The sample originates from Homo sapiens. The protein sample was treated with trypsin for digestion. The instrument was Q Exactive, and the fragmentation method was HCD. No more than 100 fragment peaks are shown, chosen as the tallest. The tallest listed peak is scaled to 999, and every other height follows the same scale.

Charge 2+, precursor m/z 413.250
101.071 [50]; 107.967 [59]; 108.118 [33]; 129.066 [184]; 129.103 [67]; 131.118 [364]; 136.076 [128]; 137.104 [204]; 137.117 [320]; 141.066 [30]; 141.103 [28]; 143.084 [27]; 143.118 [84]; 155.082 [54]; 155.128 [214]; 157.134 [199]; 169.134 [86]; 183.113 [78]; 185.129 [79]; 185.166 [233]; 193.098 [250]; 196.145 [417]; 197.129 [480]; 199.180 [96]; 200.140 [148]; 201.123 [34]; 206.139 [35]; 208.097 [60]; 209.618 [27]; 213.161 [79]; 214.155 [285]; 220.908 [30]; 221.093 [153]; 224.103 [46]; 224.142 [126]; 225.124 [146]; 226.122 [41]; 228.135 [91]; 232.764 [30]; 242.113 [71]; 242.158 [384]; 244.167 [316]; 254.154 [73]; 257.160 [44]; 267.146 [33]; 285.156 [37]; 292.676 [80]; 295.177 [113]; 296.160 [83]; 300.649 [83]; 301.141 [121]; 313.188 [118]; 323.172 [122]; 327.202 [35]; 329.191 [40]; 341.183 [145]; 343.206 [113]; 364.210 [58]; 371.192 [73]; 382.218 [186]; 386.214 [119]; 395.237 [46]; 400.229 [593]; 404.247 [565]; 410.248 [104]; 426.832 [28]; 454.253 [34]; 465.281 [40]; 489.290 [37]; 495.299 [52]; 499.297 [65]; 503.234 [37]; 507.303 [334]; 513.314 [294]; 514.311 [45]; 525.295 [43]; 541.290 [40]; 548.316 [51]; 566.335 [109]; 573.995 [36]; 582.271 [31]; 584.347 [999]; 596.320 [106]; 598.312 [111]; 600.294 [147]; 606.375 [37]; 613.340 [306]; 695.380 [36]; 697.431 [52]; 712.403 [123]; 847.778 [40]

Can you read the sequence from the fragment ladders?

With a charge of 2+, the precursor at m/z 413.250 amounts to 824.485 Da as a neutral molecule.

We read the y series from the C-terminus, starting from water plus a proton (19.018):
y1 155.128: +136.110 = K(+8.01)
y2 242.158: +87.030 = S
y3 343.206: +101.048 = T
y4 400.229: +57.023 = G
y5 513.314: +113.085 = L/I
y7 697.431: +184.117 = a gap that may be A + L/I (this step gives no order)
Taking the last y ion from MH+ leaves 128.06 = Q

b ions, from the N-terminus, starting at a proton (1.007):
b(n) 313.188: +312.181 = an open gap
b(n) 584.347: +271.159 = an open gap
MH+ minus water minus the last b ion: 223.14 = an open gap

These steps get as far as Q<gap 184.117>LGTSK[Label:13C(6)15N(2)], leaving the gaps open. Leu and Ile weigh the same, so both are written L.

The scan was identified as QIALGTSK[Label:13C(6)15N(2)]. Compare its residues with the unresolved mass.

- IA: calculated 184.121, observed 184.117
Total: 824.485 Da calculated, 824.485 Da from the precursor.

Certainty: 99%
Labelled peaks:
101.071 a1
137.117 y1-H2O
155.128 y1
214.155 a2
224.142 b2-H2O
225.124 b2-NH3
242.158 y2
257.160 y5++
292.676 y6++
295.177 b3-H2O
296.160 b3-NH3
313.188 b3
343.206 y3
382.218 y4-H2O
400.229 y4
404.247 precursor-H2O++
465.281 b5-H2O
495.299 y5-H2O
513.314 y5
566.335 b6-H2O
584.347 b6
697.431 y7